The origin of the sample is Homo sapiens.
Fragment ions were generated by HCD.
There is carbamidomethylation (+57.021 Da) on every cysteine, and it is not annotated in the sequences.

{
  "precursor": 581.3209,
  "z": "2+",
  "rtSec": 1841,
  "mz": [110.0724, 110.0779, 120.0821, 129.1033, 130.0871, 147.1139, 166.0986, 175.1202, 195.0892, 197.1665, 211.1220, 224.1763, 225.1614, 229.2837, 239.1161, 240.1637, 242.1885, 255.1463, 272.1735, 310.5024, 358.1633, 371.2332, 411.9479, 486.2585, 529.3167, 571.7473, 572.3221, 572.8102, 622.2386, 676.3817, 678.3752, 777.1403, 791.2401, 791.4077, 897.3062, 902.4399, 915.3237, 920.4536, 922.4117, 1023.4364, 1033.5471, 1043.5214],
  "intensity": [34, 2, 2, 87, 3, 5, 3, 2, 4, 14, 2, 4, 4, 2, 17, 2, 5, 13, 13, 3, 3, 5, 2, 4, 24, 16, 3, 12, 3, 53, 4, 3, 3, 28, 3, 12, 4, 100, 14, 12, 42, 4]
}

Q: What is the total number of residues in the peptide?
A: 10 residues long.

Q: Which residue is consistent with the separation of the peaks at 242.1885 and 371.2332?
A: The difference is 129.0447, which corresponds to glutamate (E), residue mass 129.0426.

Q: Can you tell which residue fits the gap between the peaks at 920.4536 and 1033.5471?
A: Here the gap is 113.0935, a match for leucine or isoleucine (L/I) with its residue mass of 113.0841.

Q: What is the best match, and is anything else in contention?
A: KIEDFGTVPR
P(correct): 99%
Other contenders: none in contention

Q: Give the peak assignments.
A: y8 (920.4536); y6 (676.3817); y9 (1033.5471); b7 (791.4077); y5 (529.3167); y2 (272.1735); y2-NH3 (255.1463); y8-H2O (902.4399); parent-NH3++ (572.8102); b3 (371.2332); b2 (242.1885); b4 (486.2585); b2-H2O (224.1763); b2-NH3 (225.1614); parent-H2O++ (572.3221); IED internal (358.1633); y1 (175.1202); immonium F (120.0821)